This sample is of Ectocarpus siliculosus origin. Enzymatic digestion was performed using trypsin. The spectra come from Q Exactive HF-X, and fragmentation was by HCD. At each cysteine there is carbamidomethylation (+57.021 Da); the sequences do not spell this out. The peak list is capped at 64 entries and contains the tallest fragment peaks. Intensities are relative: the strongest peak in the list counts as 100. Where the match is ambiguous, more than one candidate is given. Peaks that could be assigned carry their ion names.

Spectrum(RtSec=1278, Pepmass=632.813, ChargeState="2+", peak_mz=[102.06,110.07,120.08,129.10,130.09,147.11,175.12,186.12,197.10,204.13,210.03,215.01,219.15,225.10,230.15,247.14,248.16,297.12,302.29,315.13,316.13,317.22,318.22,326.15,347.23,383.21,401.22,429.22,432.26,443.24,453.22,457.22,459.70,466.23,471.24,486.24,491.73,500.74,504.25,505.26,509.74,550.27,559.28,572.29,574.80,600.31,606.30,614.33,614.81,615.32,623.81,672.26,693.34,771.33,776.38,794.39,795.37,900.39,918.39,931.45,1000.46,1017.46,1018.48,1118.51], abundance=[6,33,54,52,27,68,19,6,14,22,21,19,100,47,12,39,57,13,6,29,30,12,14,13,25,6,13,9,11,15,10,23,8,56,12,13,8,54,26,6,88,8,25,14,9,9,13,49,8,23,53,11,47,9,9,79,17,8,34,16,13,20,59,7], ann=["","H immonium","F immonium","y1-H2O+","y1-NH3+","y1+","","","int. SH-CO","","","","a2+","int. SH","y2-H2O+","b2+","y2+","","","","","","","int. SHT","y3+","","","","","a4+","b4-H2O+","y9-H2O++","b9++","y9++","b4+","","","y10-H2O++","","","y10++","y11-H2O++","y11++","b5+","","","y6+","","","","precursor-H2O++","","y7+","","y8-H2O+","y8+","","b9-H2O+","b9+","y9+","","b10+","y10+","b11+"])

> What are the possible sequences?
FVSHTSGSDVTK (prob. 0.99)